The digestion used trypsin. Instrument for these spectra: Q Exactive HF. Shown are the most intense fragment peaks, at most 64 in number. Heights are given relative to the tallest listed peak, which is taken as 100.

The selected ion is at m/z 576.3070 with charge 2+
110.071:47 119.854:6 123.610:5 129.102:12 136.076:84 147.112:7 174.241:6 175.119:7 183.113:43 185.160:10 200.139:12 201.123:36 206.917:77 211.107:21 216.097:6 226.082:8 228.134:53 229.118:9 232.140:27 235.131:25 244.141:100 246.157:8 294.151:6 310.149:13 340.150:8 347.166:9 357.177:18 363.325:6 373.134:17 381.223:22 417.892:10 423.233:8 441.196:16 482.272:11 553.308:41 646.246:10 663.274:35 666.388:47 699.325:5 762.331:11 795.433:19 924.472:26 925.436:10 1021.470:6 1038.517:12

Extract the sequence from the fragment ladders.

Precursor m/z 576.3070 at 2+ works out to 1150.599 Da neutral mass.

The y ladder begins at 19.018 (water plus a proton) and is read from the C-terminus:
y1 147.112: +128.094 = K
y3 381.223: +234.111 = a gap that could be A + Y, or F + S, or H + P
y4 482.272: +101.049 = T
y5 553.308: +71.036 = A
y6 666.388: +113.080 = L/I
y7 795.433: +129.045 = E
y8 924.472: +129.039 = E
y9 1038.517: +114.045 = N
The gap from the last y ion to the whole peptide (MH+) is 113.09, which corresponds to L/I

Starting from a proton (1.007), the b series reads from the N-terminus:
b2 228.134: +227.127 = a gap that could be A + R, or L/I + N, or Q + V
b3 357.177: +129.043 = E

That gives LNEELAT<gap 234.111>K; these steps do not settle the rest. Leu and Ile weigh the same, so both are written L.

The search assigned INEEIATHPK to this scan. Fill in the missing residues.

HP accounts for the 234.111 gap (calc. 234.112).
Its calculated mass is 1150.598 Da, and the precursor gives 1150.599.

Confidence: 99%
Peaks accounted for:
ion	m/z
b2	228.134
Imm-H	110.071
y6	666.388
y5	553.308
y8	924.472
y3	381.223
b2-NH3	211.107
y7	795.433
b3	357.177
internal NEE	373.134
internal ATH	310.149
y1-H2O	129.102
a2	200.139
y9	1038.517
y4	482.272
b3-NH3	340.150
internal IATH	423.233
y1	147.112